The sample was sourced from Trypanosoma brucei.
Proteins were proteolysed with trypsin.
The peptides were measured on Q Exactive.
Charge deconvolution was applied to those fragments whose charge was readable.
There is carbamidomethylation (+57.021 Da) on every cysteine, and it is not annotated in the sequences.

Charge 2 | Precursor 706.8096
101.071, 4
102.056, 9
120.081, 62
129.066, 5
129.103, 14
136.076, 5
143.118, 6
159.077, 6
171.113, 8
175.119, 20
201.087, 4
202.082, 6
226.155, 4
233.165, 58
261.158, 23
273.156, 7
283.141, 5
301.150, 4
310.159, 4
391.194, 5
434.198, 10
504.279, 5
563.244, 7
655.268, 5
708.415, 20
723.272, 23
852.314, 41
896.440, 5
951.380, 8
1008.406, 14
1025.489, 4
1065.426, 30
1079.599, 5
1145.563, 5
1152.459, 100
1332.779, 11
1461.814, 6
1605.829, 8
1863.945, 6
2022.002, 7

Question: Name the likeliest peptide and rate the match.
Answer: FLSGGVECESGDR
Conf.: 0.99

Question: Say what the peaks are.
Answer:
m/z 102.06: Imm-E
m/z 120.08: Imm-F
m/z 175.12: y(1)
m/z 202.08: internal-SGG
m/z 233.17: a(2)
m/z 261.16: b(2)
m/z 301.15: internal-SGGV
m/z 434.20: y(4)
m/z 563.24: y(5)
m/z 723.27: y(6)
m/z 852.31: y(7)
m/z 951.38: y(8)
m/z 1008.41: y(9)
m/z 1065.43: y(10)
m/z 1152.46: y(11)

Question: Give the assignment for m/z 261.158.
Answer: You are looking at b(2) at m/z 261.158, which corresponds to the first 2 residues (FL), charge 1+.

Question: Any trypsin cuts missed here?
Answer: No missed cleavages.

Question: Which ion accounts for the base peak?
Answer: The ion at m/z 1152.459 is y(11), corresponding to the last 11 residues (SGGVECESGDR), charge 1+.

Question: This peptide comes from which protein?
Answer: C3H1-type domain-containing protein (Tb11.02.1470, Q386B7), residues 497 to 509.